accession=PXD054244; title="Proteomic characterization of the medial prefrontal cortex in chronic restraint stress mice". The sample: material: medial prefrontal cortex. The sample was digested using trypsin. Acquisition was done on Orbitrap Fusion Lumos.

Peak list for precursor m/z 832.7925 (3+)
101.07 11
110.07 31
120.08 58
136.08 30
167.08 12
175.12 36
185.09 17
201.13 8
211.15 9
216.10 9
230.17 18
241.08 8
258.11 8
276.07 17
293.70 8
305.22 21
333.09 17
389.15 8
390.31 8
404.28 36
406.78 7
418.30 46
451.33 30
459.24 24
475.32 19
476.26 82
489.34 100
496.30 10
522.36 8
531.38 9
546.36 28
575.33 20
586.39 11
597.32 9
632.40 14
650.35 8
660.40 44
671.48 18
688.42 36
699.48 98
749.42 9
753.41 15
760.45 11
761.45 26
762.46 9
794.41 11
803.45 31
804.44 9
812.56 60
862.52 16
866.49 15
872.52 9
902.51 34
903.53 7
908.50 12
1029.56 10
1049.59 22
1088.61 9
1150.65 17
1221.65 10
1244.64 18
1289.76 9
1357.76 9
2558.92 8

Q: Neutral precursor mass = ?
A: The value is 2495.356 Da, the product of (m/z − 1.00728) and 3.

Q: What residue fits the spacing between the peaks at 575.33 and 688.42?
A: Between the peaks lies a gap of 113.09, matching leucine or isoleucine (L/I), for which the residue mass is 113.08.

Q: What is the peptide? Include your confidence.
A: [TMTpro]-LAPILC[Carbamidomethyl]DGTTTFVDLVPGFR (confidence 0.99)

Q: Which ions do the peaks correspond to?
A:
120.08 → imm. F
175.12 → y_1
211.15 → int PI
276.07 → int C[Carbamidomethyl]D
305.22 → intact tag
333.09 → int C[Carbamidomethyl]DG
389.15 → int LC[Carbamidomethyl]D
390.31 → a_1
418.30 → b_1
459.24 → y_4-NH3
476.26 → y_4
489.34 → b_2
575.33 → y_5
586.39 → b_3
671.48 → a_4
688.42 → y_6
699.48 → b_4
803.45 → y_7
812.56 → b_5
902.51 → y_8
1049.59 → y_9
1150.65 → y_10
Probably mixed in: [TMTpro]-VAANTPSMYSQELFQLSQYLQEALHR, charge 4, m/z 832.93; its peaks: b_2 475.32, y_4 496.30, b_3 546.36, b_4 660.40, b_5 761.45, y_7 866.49, y_10 1244.64